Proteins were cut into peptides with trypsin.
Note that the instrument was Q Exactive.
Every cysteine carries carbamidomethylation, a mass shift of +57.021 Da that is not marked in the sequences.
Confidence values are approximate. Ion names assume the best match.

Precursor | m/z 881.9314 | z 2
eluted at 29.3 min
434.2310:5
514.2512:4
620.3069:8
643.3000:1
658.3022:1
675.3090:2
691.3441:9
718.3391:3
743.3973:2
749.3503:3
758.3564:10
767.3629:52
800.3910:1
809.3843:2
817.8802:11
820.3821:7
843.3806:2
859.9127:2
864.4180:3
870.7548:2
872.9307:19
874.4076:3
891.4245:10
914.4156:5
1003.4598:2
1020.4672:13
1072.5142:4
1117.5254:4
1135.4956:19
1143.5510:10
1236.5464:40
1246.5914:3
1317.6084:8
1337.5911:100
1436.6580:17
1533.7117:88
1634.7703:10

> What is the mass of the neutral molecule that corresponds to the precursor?
The calculation (m/z − 1.00728) × 2 returns 1761.848 Da.

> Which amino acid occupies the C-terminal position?
Lysine, written K.

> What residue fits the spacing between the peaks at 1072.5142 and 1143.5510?
Here the gap is 71.0368, a match for alanine (A) with its residue mass of 71.0371.

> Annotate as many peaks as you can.
  434.23 y4
  514.25 int(PVTTD)
  620.31 y5
  643.30 int(PVTTDE)
  691.34 y6
  743.40 b7
  758.36 y14-H2O++
  767.36 y14++
  817.88 y15++
  820.38 y7
  872.93 prec-H2O++
  891.42 y8
  1020.47 y9
  1072.51 b10
  1135.50 y10
  1143.55 b11
  1236.55 y11
  1337.59 y12
  1436.66 y13
  1533.71 y14
  1634.77 y15

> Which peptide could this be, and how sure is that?
#1 KTPVTTDEAEAWESAK (99%)

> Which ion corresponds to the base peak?
m/z: 1337.5911 | Ion: y12 | Description: the last 12 residues (TTDEAEAWESAK), charge 1+

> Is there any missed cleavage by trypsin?
Yes: after K1 (1 in all).